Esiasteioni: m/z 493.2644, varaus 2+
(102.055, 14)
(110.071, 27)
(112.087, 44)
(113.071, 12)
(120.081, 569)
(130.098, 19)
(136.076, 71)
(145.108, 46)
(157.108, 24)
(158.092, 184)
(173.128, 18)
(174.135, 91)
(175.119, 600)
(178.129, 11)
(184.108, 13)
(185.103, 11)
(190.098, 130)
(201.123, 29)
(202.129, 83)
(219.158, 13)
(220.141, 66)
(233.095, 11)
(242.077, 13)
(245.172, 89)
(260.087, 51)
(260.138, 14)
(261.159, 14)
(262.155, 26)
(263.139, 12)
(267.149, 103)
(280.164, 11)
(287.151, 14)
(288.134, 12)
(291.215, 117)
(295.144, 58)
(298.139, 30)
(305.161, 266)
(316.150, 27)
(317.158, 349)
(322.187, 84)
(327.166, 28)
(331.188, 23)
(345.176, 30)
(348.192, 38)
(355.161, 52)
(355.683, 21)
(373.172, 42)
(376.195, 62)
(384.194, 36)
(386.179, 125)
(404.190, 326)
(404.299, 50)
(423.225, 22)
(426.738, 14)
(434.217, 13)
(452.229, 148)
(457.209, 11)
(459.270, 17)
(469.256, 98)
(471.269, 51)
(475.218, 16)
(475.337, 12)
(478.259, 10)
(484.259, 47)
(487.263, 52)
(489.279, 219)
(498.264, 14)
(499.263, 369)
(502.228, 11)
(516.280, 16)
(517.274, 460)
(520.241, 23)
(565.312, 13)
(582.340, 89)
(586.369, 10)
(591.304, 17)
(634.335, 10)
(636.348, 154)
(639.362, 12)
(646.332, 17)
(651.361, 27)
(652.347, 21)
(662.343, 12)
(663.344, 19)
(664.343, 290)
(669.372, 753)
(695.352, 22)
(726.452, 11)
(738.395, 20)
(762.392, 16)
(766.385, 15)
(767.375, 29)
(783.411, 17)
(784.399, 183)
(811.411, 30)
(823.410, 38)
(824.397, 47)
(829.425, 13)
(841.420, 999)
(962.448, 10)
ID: (+144.10)-GDSFIFR
Confidence in the match: weak, 60%
Close rivals: something else (weak, 40%)
Fragment ions:
- y(1), 175.119
- y(2), 322.187
- y(4), 582.340
- y(5), 669.372
- y(6), 784.399
- b(1), 202.129
- b(2), 317.158
- b(3), 404.190
- b(5), 664.343
- b(6), 811.411
- y(1)-H2O, 157.108
- y(1)-NH3, 158.092
- y(2)-NH3, 305.161
- y(4)-NH3, 565.312
- y(5)-H2O, 651.361
- y(5)-NH3, 652.347
- y(6)-H2O, 766.385
- y(6)-NH3, 767.375
- y(6)-NH3++, 384.194
- b(3)-H2O, 386.179
- b(5)-H2O, 646.332
- a(1), 174.135
- a(3), 376.195
- a(5), 636.348
- a(6), 783.411
- p-H2O++, 484.259
- internal-FI, 261.159
- internal-SFI, 348.192
- imm(R-NH3), 112.087
- imm(F), 120.081
- tag ion, 145.108

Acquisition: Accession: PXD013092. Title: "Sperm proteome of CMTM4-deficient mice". Organism: Mus musculus. Experimental condition: material: sperm; itraq mix: Cmtm4 knockout and wild type. Peptides were produced with trypsin as the protease. Run on Q Exactive.